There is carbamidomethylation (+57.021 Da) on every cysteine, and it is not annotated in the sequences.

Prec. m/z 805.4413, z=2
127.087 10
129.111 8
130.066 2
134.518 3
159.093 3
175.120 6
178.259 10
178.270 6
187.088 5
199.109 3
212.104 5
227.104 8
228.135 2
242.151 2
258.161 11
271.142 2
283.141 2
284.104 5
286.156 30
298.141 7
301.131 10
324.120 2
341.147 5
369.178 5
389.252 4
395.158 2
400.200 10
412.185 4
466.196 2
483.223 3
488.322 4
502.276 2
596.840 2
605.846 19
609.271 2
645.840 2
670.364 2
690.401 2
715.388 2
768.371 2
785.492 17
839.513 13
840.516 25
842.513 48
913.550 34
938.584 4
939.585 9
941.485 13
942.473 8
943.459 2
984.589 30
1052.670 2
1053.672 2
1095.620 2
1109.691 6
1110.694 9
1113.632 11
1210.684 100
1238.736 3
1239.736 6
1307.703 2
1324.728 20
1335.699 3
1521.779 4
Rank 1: VWNPEAAGPSIVTLR, probability 0.99
Formula: C73H116N20O21
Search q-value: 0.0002
Protein's organism: Rhizobium etli
Measured neutral mass: 1608.868 Da
Order not fixed by the main ion series: V1-W2, P9-I11, T13-L14
Fragment ions: y12 at 1210.68, y8 at 842.51, y9 at 913.55, y10 at 984.59, b2 at 286.16, y13 at 1324.73, y12++ at 605.85, y7 at 785.49, a2 at 258.16, y11 at 1113.63, b3 at 400.20, int. WN at 301.13, int. PE at 227.10, int. PEA at 298.14, y1 at 175.12, int. NPE at 341.15, int. PEAA at 369.18, int. NP at 212.10, int. NPEA at 412.19, y4 at 488.32, y3 at 389.25, immonium W at 159.09, int. PE-CO at 199.11, y13-NH3 at 1307.70, y11-H2O at 1095.62, b5-NH3 at 609.27, b7 at 768.37, y12-H2O++ at 596.84

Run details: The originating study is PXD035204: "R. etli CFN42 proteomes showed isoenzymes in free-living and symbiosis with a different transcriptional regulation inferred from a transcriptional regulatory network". Source organism: Rhizobium etli CFN 42. Experimental condition: strain: CFN42; material: bacteroids from root nodules; setting: symbiosis with Phaseolus vulgaris; time: 18 days post-inoculation. Protease for the digest: trypsin. Spectra were acquired by HCD fragmentation; the instrument was LTQ.